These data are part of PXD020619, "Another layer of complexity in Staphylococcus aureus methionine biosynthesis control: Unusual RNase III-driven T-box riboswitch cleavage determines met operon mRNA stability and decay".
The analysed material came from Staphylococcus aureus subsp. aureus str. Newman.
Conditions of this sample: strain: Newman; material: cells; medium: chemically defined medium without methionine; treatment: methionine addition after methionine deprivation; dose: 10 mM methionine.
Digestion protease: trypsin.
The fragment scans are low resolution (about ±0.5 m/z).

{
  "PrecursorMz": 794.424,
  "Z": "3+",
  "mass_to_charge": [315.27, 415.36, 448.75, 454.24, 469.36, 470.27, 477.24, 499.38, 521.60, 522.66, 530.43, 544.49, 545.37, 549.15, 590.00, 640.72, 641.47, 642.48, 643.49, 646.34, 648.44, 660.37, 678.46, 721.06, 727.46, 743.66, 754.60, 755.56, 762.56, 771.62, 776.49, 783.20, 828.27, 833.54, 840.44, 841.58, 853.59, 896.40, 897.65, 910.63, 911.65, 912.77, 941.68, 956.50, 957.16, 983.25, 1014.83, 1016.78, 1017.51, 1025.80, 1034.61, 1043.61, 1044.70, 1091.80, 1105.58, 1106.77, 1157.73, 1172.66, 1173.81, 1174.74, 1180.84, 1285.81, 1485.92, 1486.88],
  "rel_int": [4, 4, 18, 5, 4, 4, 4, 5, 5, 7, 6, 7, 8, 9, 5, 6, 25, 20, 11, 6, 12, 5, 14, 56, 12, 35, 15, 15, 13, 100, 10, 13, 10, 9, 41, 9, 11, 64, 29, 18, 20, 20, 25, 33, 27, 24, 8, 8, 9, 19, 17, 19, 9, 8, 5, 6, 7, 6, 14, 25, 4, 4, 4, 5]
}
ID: EAIGVSGLITPWNFPTNQTSLK(+8.01), probability 90%
Modifications: a heavy SILAC label on K22
Calculated monoisotopic mass: 2380.2518 Da
Intensity explained: 51%
Neutral mass: 2380.250 Da
Order not shown by the fragments: E1-I3, G4-V5, S6-L8, P11-W12, P15-K22
What each peak is: 448.75 [y8²⁺], 470.27 [b5], 721.06 [y12²⁺], 727.46 [b8], 743.66 [b14²⁺], 762.56 [y13-H2O²⁺], 771.62 [y13²⁺], 783.20 [b15-H2O²⁺], 828.27 [y14²⁺], 833.54 [b16-H2O²⁺], 840.44 [b9], 841.58 [b9+i], 896.40 [y8], 941.68 [b10], 956.50 [y17²⁺], 1034.61 [y19²⁺], 1043.61 [y9], 1044.70 [y9+i], 1157.73 [y10], 1485.92 [b14], 1486.88 [b14+i]